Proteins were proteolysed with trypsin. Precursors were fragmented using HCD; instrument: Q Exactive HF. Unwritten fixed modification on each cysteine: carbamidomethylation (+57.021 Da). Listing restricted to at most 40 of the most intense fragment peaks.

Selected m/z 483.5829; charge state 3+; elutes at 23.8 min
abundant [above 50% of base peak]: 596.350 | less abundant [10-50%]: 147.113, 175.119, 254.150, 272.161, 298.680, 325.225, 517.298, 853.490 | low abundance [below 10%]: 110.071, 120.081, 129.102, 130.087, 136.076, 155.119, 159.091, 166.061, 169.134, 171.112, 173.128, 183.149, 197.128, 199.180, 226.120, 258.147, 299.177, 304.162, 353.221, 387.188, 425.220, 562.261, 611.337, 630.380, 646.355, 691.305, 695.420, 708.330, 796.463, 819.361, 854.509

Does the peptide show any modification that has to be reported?
The answer is no.

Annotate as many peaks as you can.
y1 (147.113); y4 (517.298); y5 (630.380); b4 (562.261); b5 (691.305); b6 (819.361); y1-H2O (129.102); y1-NH3 (130.087); y2-H2O (258.147); y3-NH3 (387.188); imm. F (120.081)

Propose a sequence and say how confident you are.
  FREEEQLLQEK (0.99)

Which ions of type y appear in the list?
y1, y4 and y5.

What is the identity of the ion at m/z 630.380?
At m/z 630.380: y5, corresponding to the last 5 residues (LLQEK), charge 1+.

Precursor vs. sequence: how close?
Using the theoretical m/z of 483.5842, one obtains an error of -2.6 ppm.